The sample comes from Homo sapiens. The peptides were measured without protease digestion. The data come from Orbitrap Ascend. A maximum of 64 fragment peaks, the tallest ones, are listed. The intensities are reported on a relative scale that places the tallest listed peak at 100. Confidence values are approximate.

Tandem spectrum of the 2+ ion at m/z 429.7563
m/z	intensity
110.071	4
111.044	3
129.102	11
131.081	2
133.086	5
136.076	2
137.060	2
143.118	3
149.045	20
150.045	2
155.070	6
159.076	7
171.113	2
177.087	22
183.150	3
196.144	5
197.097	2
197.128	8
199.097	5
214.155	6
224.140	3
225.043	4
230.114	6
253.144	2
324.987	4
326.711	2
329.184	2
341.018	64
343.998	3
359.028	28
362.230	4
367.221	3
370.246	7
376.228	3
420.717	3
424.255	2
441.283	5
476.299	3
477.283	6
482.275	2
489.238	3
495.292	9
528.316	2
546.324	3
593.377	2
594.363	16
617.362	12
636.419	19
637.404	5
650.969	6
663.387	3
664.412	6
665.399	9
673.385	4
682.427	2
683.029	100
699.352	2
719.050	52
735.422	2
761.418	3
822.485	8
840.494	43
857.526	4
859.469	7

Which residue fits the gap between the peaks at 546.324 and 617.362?
It works out to 71.038, which fits alanine (A) (residue mass 71.037).

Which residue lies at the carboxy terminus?
Alanine, written A.

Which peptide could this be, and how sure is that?
QLAKAVASA (firm, 99%)

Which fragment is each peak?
[(177.087, "y2 +SA"), (546.324, "y6"), (617.362, "y7 +A"), (441.283, "b4"), (682.427, "b7 +AVA"), (159.076, "y2-H2O"), (230.114, "y3-H2O"), (329.184, "y4-H2O"), (528.316, "y6-H2O"), (224.140, "b2-H2O"), (424.255, "b4-NH3"), (495.292, "b5-NH3"), (593.377, "b6-H2O"), (594.363, "b6-NH3"), (664.412, "b7-H2O"), (665.399, "b7-NH3"), (376.228, "b8-H2O^2+"), (214.155, "a2")]

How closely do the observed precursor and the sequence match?
By calculation the m/z is 429.7558, which means an error of +1.1 ppm.

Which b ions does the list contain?
b4 and b7.

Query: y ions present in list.
y2, y6 and y7.